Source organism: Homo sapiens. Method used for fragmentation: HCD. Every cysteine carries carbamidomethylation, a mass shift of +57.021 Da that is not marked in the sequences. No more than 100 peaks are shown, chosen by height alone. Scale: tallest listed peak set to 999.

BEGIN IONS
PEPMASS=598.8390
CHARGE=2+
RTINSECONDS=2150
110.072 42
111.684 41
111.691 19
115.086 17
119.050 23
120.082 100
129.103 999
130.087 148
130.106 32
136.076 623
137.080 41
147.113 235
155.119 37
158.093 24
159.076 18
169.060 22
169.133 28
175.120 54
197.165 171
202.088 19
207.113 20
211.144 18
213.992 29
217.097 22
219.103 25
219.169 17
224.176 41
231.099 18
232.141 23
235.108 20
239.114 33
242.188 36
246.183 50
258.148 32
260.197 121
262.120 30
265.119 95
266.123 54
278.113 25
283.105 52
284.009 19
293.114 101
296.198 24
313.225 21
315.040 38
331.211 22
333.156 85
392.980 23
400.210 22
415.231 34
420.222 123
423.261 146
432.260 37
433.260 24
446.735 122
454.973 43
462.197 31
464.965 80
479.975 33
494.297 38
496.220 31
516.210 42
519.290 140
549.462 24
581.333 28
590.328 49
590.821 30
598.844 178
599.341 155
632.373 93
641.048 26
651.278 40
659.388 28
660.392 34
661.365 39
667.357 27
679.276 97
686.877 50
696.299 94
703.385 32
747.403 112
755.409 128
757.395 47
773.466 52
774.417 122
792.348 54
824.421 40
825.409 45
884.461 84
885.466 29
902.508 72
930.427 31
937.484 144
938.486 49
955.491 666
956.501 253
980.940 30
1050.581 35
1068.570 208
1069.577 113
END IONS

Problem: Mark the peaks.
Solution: 120.082 imm. F | 129.103 y1-H2O | 130.087 y1-NH3 | 130.106 y1-H2O iso1 | 136.076 imm. Y | 137.080 imm. Y iso1 | 147.113 y1 | 207.113 int. AY-CO | 224.176 b2-H2O | 235.108 int. AY | 242.188 b2 | 260.197 y2 | 262.120 int. NF | 296.198 b3-NH3 | 313.225 b3 | 333.156 int. NFA | 423.261 y3 | 462.197 int. AENF | 494.297 y4 | 496.220 int. NFAY | 590.328 prec-NH3++ | 703.385 b6 | 755.409 y6 | 757.395 b7-NH3 | 774.417 b7 | 884.461 y7 | 885.466 y7 iso1 | 937.484 b8 | 938.486 b8 iso1 | 955.491 y8 | 956.501 y8 iso1 | 1050.581 b9 | 1068.570 y9 | 1069.577 y9 iso1

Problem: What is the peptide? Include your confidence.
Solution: KIAENFAYIK (confidence 99%)

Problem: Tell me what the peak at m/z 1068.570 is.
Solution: The signal at m/z 1068.570 corresponds to y9, namely the last 9 residues (IAENFAYIK), charge 1+.

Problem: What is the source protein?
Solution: Cytochrome P450 2C18 (CYP2C18, P33260), residues 232 to 241.

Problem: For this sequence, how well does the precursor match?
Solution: The calculated value is m/z 598.8373, and the resulting error is +2.8 ppm.